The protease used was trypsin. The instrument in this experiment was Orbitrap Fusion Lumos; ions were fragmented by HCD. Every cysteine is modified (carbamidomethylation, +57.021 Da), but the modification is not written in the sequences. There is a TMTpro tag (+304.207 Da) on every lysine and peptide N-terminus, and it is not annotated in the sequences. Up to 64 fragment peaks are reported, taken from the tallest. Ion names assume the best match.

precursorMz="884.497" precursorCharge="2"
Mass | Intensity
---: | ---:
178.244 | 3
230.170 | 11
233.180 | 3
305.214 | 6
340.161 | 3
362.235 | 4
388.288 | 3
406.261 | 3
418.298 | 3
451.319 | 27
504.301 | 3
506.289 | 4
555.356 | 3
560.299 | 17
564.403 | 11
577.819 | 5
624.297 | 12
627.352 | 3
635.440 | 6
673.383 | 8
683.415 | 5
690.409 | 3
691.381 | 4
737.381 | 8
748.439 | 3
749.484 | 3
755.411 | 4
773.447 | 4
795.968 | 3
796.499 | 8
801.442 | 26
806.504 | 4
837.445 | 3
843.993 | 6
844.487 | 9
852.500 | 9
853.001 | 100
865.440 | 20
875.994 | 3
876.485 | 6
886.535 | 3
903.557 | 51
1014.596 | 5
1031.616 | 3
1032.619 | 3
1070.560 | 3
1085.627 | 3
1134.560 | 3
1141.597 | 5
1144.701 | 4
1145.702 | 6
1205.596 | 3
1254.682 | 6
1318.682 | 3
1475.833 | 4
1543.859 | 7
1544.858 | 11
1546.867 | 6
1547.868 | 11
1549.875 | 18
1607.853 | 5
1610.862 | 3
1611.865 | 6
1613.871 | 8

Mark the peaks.
451.319,y1 +K
564.403,y2 +L
635.440,y3 +A
749.484,y4 +N
806.504,y5 +G
903.557,y6 +P
1031.616,y7 +Q
1144.701,y8 +L
362.235,b1 +G
624.297,b3 +M(ox)D
737.381,b4 +L
865.440,b5 +Q
886.535,y6-NH3
1014.596,y7-NH3
560.299,b3-CH4SO
673.383,b4-CH4SO
801.442,b5-CH4SO
837.445,a5
852.500,parent-CH4SO++
875.994,parent-NH3++
340.161,internal PGNA
305.214,whole tag
1032.619,y7 13C

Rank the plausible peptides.
GM(ox)DLQPGNALK
Probability: 0.99

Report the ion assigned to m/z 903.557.
The peak at m/z 903.557 is the ion y6, which here means the last 6 residues (PGNALK), charge 1+.

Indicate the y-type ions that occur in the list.
y1, y2, y3, y4, y5, y6, y7 and y8.

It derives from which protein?
Leucine-rich repeat-containing protein 47 (LRRC47, Q8N1G4), residues 343 to 353.